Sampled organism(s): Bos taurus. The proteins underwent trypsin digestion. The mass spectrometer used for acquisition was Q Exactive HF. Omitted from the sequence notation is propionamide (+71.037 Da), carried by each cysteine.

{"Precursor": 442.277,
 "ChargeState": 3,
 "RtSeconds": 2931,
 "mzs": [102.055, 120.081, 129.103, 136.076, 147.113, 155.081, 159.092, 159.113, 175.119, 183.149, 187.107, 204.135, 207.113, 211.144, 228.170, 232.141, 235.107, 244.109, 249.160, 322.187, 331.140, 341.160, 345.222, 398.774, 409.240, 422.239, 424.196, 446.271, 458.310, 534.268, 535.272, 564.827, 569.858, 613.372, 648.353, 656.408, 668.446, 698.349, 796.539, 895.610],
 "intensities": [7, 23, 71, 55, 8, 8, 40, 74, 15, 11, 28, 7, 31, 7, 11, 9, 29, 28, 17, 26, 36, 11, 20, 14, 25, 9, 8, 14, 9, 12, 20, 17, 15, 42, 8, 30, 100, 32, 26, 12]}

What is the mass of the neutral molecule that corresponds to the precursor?
1323.809 Da, the result of (m/z minus 1.00728) times 3.

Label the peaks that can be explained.
ion	m/z
y1	175.119
y2	232.141
y3	345.222
y4	458.310
y6	668.446
y7	796.539
y7^2	398.774
y8	895.610
y10^2	569.858
y11^2	613.372
b2	187.107
a2	159.113
internal PI-CO	183.149
internal PI	211.144
internal VK	228.170
internal GW	244.109
internal SGW	331.140
immonium W	159.092

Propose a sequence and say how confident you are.
VSGWVKPIIIGR
Match probability: 99%
Not ruled out: -

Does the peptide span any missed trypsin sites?
No.